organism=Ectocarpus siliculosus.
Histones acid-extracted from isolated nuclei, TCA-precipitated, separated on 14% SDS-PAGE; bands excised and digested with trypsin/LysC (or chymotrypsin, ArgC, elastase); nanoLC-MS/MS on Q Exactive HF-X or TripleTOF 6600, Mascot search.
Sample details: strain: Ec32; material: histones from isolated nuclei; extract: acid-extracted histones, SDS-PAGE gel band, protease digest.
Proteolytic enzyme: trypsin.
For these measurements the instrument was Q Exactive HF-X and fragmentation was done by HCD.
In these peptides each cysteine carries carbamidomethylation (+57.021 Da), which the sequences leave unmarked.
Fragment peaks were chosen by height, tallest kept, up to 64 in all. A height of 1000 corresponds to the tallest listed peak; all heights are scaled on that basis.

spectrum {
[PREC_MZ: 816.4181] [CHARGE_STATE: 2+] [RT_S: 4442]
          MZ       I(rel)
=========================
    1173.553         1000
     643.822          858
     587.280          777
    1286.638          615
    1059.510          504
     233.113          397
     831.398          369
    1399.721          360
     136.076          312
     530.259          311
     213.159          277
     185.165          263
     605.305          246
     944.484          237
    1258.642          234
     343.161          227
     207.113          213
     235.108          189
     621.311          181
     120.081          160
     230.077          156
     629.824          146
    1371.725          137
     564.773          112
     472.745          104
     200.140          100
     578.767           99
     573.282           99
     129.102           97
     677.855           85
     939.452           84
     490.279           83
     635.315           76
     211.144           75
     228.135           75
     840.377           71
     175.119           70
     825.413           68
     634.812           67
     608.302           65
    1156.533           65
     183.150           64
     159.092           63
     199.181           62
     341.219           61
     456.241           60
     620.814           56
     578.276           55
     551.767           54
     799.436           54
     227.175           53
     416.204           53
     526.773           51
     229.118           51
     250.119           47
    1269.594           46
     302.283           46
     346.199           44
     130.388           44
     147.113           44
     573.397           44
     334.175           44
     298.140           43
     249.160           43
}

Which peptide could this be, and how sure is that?
AYVRDPELDNLLVD
Confidence: high, 99%
Alternatives: -

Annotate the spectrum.
233.113 (y2) | 346.199 (y3) | 235.108 (b2) | 334.175 (b3) | 490.279 (b4) | 605.305 (b5) | 831.398 (b7) | 416.204 (b7(2+)) | 944.484 (b8) | 472.745 (b8(2+)) | 1059.510 (b9) | 530.259 (b9(2+)) | 1173.553 (b10) | 587.280 (b10(2+)) | 1286.638 (b11) | 643.822 (b11(2+)) | 1399.721 (b12) | 1156.533 (b10-NH3) | 578.276 (b10-H2O(2+)) | 578.767 (b10-NH3(2+)) | 634.812 (b11-H2O(2+)) | 635.315 (b11-NH3(2+)) | 207.113 (a2) | 1258.642 (a11) | 1371.725 (a12) | 185.165 (int LV-CO) | 199.181 (int LL-CO) | 200.140 (int NL-CO) | 213.159 (int LV) | 227.175 (int LL) | 228.135 (int NL) | 229.118 (int LD) | 230.077 (int DN) | 341.219 (int NLL) | 343.161 (int LDN) | 136.076 (imm. Y)

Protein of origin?
6-phosphogluconate dehydrogenase, decarboxylating (Esi_0159_0020, D7FLC9), residues 389 to 402.